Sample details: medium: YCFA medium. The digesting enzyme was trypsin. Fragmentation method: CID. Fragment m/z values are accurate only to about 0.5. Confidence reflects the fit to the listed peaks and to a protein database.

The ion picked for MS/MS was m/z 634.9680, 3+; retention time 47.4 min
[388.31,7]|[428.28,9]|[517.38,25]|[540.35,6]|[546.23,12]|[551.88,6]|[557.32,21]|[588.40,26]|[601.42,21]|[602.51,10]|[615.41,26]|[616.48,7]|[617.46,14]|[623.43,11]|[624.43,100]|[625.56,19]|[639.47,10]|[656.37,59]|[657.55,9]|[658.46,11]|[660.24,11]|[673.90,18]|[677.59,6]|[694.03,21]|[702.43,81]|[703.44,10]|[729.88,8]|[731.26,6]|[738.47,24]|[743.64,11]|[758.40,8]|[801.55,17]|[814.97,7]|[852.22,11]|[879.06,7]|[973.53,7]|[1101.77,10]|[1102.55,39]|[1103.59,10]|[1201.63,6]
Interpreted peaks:
y3+: 388.31
y4+: 517.38
y5+: 588.40
y6+: 702.43
y7+: 801.55
y11++: 624.43
y12++: 673.90
y13++: 738.47
y15++: 852.22
b4+: 428.28
b5+: 557.32
b6+: 656.37
b9+: 973.53
b10+: 1102.55
b10++: 551.88
b11+: 1201.63
b11++: 601.42
b12++: 658.46
b13++: 694.03
b14++: 758.40
b15++: 814.97
b16++: 879.06
y11-H2O++: 615.41
b5-NH3+: 540.35
b6+ 13C: 657.55
y6+ 13C: 703.44
b10+ 13C: 1103.59
Interpretation: AENIEVSDDEVNAELQK
Conf.: confident, 99%
Mods: none; Elemental formula: C78H127N21O34; Mass error: -1.7 ppm; Intensity explained: 82%; Bonds covered: 12 of 16; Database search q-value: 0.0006; Protein's organism: Butyrivibrio fibrisolvens; Order taken from the database: A1-E2, N3-I4, S7-D9